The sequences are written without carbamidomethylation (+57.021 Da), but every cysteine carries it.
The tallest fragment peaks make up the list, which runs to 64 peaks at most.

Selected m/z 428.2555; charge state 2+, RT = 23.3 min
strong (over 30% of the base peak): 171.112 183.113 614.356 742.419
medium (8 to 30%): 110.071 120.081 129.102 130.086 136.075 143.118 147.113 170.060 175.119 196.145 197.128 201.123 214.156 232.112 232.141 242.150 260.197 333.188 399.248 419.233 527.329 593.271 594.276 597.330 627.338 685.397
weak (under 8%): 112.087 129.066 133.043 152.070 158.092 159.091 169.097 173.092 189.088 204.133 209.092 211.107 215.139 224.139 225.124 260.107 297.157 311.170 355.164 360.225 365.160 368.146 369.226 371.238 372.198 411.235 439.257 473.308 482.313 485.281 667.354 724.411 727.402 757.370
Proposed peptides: {"IGASVGPVR": "firm"}
Mods: none
Calculated monoisotopic mass: 854.4974 Da
Error: -1.1 ppm
Bond coverage: 6 of 8
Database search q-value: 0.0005
Source protein: Phosphatidylinositol 3,4,5-trisphosphate 3-phosphatase and dual-specificity protein phosphatase PTEN (Pten, Q3UUN5)
Location: 21-29
Order not shown by the fragments: V5-G6, P7-V8
Explained peaks: 175.12 y1; 371.24 y3; 527.33 y5; 614.36 y6; 685.40 y7; 742.42 y8; 171.11 b2; 242.15 b3; 158.09 y1-NH3; 411.24 y4-NH3; 597.33 y6-NH3; 724.41 y8-H2O; 224.14 b3-H2O; 311.17 b4-H2O; 143.12 a2; 214.16 a3; 112.09 R-NH3 immonium

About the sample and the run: Species listed for the study: Homo sapiens and Mus musculus. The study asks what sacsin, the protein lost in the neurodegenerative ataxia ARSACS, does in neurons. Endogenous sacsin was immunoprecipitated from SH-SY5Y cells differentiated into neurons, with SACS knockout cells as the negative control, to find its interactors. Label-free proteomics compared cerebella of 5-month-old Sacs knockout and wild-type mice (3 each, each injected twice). The sample: strain: C57BL/6; material: cerebellum; genotype: wild type; extract: whole tissue lysate (8 M urea); method: Orbitrap Exploris 480. Digestion protease: trypsin. Method used for fragmentation: HCD.